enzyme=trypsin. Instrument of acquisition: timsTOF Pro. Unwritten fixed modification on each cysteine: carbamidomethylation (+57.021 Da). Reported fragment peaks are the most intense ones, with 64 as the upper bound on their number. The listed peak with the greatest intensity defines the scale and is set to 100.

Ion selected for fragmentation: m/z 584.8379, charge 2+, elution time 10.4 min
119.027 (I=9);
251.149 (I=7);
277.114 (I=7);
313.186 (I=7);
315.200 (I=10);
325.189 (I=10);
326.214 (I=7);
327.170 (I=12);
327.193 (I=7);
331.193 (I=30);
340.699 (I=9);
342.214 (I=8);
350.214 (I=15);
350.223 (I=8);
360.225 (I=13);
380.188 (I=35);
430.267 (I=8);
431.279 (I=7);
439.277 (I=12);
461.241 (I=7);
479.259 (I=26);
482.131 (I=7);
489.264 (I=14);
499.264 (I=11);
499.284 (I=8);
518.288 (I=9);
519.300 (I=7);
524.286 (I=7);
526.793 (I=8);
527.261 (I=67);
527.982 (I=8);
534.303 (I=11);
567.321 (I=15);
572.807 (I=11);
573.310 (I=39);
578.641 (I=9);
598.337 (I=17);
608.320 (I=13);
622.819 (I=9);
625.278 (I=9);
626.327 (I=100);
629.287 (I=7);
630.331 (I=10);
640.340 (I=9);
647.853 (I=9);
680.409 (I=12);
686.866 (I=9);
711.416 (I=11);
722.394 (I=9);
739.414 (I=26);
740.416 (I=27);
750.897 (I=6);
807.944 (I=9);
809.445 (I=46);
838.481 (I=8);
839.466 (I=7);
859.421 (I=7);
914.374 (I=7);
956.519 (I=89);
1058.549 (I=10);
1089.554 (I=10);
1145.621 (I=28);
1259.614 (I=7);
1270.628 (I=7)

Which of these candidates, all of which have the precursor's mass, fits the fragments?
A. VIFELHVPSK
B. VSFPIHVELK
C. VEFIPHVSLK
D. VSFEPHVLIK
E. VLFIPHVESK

It's A: VIFELHVPSK. Looking at matched b and y ions, we get 10 for A, 1 for B, 2 for C, 0 for D and 3 for E.

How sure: confident, 99%
Identified fragments:
956.519	y8
527.261	int FELH
809.445	y7
380.188	int ELH
331.193	y3
479.259	int ELHV
739.414	b6
567.321	y5
489.264	b4
360.225	b3
680.409	y6
711.416	a6
430.267	y4
526.793	y9-NH3 2+
342.214	b3-H2O
838.481	b7
313.186	y3-H2O